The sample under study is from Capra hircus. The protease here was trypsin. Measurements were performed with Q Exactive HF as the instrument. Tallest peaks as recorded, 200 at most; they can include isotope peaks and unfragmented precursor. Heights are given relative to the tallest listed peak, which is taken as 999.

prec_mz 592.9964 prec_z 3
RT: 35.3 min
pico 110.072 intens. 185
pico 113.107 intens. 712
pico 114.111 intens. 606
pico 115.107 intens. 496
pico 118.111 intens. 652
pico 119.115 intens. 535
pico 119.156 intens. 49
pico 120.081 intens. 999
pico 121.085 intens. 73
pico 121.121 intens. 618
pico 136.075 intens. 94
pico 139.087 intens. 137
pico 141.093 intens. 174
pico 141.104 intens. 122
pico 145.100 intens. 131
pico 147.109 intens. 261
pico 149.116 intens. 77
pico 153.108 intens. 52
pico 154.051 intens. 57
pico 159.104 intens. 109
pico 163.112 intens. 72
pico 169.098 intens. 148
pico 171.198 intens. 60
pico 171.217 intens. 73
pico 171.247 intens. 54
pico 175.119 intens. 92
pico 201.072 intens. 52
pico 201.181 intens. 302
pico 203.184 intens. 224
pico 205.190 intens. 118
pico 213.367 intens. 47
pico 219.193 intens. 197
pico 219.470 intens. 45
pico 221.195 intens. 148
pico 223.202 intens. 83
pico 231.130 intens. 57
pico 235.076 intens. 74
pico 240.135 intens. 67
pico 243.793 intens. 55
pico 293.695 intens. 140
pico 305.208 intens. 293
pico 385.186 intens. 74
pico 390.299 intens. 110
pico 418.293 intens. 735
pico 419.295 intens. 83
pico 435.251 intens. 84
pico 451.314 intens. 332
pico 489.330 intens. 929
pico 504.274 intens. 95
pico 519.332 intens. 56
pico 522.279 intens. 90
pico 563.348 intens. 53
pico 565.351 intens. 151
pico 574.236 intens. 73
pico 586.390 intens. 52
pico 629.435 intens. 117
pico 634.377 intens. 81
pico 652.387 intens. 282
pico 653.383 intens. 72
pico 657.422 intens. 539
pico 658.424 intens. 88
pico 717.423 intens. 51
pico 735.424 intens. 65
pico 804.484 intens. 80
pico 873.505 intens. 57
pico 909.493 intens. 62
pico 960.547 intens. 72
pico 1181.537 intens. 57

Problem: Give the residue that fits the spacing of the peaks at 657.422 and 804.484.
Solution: Taking the difference yields 147.062, in agreement with phenylalanine (F), residue mass 147.068.

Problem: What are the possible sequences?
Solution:
1. [+304.2054]-IAPAFSSM[+15.9949]SNK[+304.2054], probability 99%

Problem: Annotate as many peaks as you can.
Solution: reporter 113.107, reporter 114.111, reporter 115.107, reporter 118.111, reporter 119.115, reporter 121.121, whole tag 305.208, a_1+ 390.299, b_1+ 418.293, b_1+ M+1 419.295, y_1+ 451.314, b_2+ 489.330, y_2+ 565.351, y_3-H2O+ 634.377, y_3+ 652.387, b_4+ 657.422, b_4+ M+1 658.424, y_4-CH4SO+ 735.424, b_5+ 804.484, b_6-H2O+ 873.505